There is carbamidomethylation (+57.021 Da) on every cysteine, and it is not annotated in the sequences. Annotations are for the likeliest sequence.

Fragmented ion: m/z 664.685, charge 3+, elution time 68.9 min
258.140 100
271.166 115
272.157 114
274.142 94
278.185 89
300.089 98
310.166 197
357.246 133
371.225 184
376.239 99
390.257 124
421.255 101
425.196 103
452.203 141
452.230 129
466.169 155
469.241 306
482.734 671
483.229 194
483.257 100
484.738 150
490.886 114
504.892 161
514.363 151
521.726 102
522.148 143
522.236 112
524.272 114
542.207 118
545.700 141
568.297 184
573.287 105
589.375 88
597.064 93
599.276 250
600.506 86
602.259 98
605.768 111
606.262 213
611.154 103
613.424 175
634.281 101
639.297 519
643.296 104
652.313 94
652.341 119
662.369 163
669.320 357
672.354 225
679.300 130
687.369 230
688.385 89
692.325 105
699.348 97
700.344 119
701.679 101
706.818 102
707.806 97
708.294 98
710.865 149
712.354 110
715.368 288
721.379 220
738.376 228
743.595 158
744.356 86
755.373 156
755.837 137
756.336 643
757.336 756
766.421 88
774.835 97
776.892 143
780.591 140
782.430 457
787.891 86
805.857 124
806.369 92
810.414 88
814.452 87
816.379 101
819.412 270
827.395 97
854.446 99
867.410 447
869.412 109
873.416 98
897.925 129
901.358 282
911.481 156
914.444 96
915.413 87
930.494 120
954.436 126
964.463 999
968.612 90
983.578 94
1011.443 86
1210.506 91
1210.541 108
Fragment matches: y4 at 524.27; y5 +D at 639.30; y6 +V at 738.38; y7 +E at 867.41; y8 +P at 964.46; y8(2+) at 482.73; b7 at 782.43; b8-H2O at 911.48; b14-NH3(2+) at 776.89; int(PAEK(carb)FV) at 715.37
Candidates, best first:
1) LTVPAEK(carb)FVPEVDTFTR 0.35

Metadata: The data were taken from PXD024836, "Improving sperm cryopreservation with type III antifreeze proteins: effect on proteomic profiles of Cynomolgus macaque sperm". Recorded for this sample: organism: Macaca fascicularis; material: sperm. enzyme=trypsin. Which instrument? timsTOF Pro.